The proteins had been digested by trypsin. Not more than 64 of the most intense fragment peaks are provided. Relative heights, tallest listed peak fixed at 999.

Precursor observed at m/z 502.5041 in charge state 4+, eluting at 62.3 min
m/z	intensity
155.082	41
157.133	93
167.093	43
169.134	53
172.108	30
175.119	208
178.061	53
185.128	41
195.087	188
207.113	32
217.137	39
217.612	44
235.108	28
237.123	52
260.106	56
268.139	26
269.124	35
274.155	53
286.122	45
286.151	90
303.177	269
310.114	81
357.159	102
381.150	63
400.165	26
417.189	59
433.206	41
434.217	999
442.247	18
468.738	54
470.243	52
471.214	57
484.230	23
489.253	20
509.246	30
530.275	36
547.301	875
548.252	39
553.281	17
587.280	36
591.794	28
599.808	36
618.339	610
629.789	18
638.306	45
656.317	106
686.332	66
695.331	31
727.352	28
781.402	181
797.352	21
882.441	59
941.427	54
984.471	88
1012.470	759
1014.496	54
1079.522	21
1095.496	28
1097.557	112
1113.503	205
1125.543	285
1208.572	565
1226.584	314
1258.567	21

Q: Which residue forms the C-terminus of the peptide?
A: Arginine [R].

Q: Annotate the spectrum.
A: internal-PG 155.08; internal-AI-CO 157.13; a2 167.09; y1 175.12; internal-AI 185.13; b2 195.09; internal-YA-CO 207.11; y3²⁺ 217.61; internal-YA 235.11; internal-MQ 260.11; y4²⁺ 274.16; internal-PGM 286.12; y2-NH3 286.15; y2 303.18; b3 310.11; internal-PGMA 357.16; b4 381.15; y3-NH3 417.19; y3 434.22; internal-PGMAI 470.24; b9²⁺ 471.21; b5 509.25; y4-NH3 530.28; y4 547.30; y5 618.34; b6-H2O 638.31; b6 656.32; b13-H2O²⁺ 686.33; b13²⁺ 695.33; y6 781.40; y7 882.44; b9 941.43; a10 984.47; b10 1012.47; a11 1097.56; b11 1125.54

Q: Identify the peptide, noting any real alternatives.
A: {"GHDAKFPGMAITYALMQR": "near certain, 99%"}

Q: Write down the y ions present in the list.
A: y1, y2, y3, y4, y5, y6 and y7.